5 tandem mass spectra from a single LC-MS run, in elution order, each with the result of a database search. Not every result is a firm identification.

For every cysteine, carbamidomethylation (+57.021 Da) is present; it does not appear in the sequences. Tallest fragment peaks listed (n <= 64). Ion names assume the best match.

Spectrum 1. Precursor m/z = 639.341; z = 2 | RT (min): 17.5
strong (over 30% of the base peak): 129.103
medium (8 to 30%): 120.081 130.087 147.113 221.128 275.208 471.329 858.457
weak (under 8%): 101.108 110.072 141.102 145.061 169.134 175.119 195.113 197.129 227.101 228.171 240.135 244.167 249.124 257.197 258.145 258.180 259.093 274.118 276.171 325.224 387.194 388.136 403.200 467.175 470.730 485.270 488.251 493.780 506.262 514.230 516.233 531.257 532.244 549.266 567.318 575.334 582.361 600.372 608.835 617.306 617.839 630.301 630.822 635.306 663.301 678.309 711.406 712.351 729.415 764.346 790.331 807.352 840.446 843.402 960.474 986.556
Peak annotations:
147.113 y_1 +K
275.208 y_2 +K
471.329 y_4 +PV
600.372 y_5 +E
729.415 y_6 +E
858.457 y_7 +E
986.556 y_8 +K
493.780 y_8++
567.318 y_9++ +F
145.061 b_1 +[Carbamyl]-T
549.266 b_4 +FKE
678.309 b_5 +E
807.352 b_6 +E
129.103 y_1-H2O
130.087 y_1-NH3
257.197 y_2-H2O
258.180 y_2-NH3
582.361 y_5-H2O
711.406 y_6-H2O
840.446 y_7-H2O
485.270 y_8-NH3++
274.118 b_2-H2O
403.200 b_3-NH3
531.257 b_4-H2O
532.244 b_4-NH3
790.331 b_6-NH3
630.822 prec-NH3++
169.134 int. PV-CO
197.129 int. PV
227.101 int. EP
228.171 int. VK
240.135 int. KE-H2O
258.145 int. KE
259.093 int. EE
276.171 int. FK
325.224 int. PVK
388.136 int. EEE
516.233 int. KEEE
101.108 imm K
120.081 imm F
Likeliest peptide: [Carbamyl]-TFKEEEPVKK [0.99]

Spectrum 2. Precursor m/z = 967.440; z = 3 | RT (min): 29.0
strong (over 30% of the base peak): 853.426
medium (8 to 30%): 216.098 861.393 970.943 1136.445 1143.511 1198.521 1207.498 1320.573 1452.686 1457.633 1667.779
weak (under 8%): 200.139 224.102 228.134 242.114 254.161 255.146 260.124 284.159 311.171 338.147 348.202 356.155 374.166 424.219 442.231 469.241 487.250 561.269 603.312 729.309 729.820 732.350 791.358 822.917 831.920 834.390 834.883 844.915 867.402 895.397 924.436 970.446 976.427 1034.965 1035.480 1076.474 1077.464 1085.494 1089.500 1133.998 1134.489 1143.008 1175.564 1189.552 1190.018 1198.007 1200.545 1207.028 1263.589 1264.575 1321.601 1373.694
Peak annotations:
603.312 y_5
732.350 y_6 +E
861.393 y_7 +E
976.427 y_8 +D
1136.445 y_9 +C
1207.498 y_10 +A
1320.573 y_11 +L
1457.633 y_12 +H
729.309 y_12++
1667.779 y_14 +PL
834.390 y_14++
970.446 y_17++ +GNT
1034.965 y_18++ +E
1085.494 y_19++ +T
1143.008 y_20++ +D
1207.028 y_21++ +Q
1263.589 y_22++ +I
260.124 b_3 +AST
374.166 b_4 +N
487.250 b_5 +I
1076.474 y_19-H2O++
1133.998 y_20-H2O++
1134.489 y_20-NH3++
1198.007 y_21-H2O++
1198.521 y_21-NH3++
242.114 b_3-H2O
356.155 b_4-H2O
469.241 b_5-H2O
200.139 int. NI-CO
216.098 int. TN
228.134 int. NI
348.202 int. PLH
970.943 y_17++ isotope
1143.511 y_20++ isotope
Likeliest peptide: ASTNIQDTEGNTPLHLACDEERVEEA picked at isotope +1 [0.90]

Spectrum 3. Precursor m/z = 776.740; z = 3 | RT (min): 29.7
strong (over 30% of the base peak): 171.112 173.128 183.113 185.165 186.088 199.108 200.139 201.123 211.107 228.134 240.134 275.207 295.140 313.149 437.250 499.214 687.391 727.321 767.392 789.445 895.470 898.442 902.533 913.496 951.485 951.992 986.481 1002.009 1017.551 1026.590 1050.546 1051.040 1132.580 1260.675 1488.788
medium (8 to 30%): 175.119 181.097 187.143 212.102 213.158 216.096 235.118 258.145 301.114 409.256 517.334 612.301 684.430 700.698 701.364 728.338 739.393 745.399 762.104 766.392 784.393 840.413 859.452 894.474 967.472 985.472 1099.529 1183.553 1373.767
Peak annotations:
275.207 y_2 +KK
517.334 y_4 +LE
789.445 y_7 +GNT
902.533 y_8 +L
1017.551 y_9 +D
1132.580 y_10 +D
1260.675 y_11 +K
1373.767 y_12 +L
687.391 y_12++
1488.788 y_13 +D
894.474 y_16++ +ADI
951.992 y_17++ +N[Deamidated]
1051.040 y_19++ +PT
228.134 b_2 +IN
612.301 b_6
727.321 b_7 +D
840.413 b_8 +I
1099.529 y_20-NH3++
211.107 b_2-NH3
200.139 a_2
295.140 int. NPT-H2O
313.149 int. NPT
Likeliest peptide: INPTN[Deamidated]ADIDLKDDLGNTLEKK [0.65] / INPTNADIDLKDDLGNTLEKK picked at isotope +1 [0.30]

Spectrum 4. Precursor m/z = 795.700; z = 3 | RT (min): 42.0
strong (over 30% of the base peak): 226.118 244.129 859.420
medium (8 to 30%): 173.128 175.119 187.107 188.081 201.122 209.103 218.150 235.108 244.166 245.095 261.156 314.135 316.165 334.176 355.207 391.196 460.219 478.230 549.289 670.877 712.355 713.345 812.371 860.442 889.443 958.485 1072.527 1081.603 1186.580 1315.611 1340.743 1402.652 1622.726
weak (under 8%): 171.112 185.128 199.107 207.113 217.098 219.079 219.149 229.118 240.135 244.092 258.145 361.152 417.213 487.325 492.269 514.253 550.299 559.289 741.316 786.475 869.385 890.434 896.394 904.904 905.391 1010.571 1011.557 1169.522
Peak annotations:
218.150 y_2 +AK
355.207 y_3 +H
492.269 y_4 +H
549.289 y_5 +G
712.355 y_6 +Y
859.420 y_7 +F
958.485 y_8 +V
1072.527 y_9 +N
1186.580 y_10 +N
1315.611 y_11 +E
1402.652 y_12 +S
1622.726 y_14 +GY
869.385 y_15++ +D
904.904 y_16++ +A
244.129 b_2 +[Carbamyl]-TV
391.196 b_3 +F
478.230 b_4 +S
201.122 y_2-NH3
896.394 y_16-NH3++
226.118 b_2-H2O
460.219 b_4-H2O
559.289 b_5-H2O
171.112 int. VA
187.107 int. SV
207.113 int. FS-CO
209.103 int. HA
217.098 int. FS-H2O
235.108 int. FS
240.135 int. SVA-H2O
244.092 int. EN
258.145 int. SVA
316.165 int. VFS-H2O
334.176 int. VFS
Likeliest peptide: [Carbamyl]-TVFSVADGYSENNVFYGHHAK [0.99]

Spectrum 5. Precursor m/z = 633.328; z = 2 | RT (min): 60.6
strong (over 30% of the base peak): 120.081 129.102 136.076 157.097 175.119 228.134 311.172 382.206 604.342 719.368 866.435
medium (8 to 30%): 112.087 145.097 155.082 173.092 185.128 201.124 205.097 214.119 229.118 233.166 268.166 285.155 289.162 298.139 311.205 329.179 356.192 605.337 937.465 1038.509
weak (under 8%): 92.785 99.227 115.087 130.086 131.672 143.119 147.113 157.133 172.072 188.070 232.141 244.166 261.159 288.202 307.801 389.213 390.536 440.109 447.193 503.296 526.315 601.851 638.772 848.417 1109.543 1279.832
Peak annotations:
175.119 y_1 +R
232.141 y_2 +G
289.162 y_3 +G
503.296 y_5 +TL
604.342 y_6 +T
719.368 y_7 +D
866.435 y_8 +F
937.465 y_9 +A
157.097 b_1 +[Carbamyl]-L
228.134 b_2 +A
329.179 b_3 +T
848.417 y_8-H2O
311.172 b_3-H2O
382.206 b_4-H2O
129.102 a_1
145.097 int. AT-CO
155.082 int. AT-H2O
173.092 int. AT
112.087 imm R-NH3
120.081 imm F
Likeliest peptide: [Carbamyl]-LATAFDTTLGGR [0.99]

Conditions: In terms of species, the sample is from Homo sapiens. Spectra were acquired by HCD fragmentation.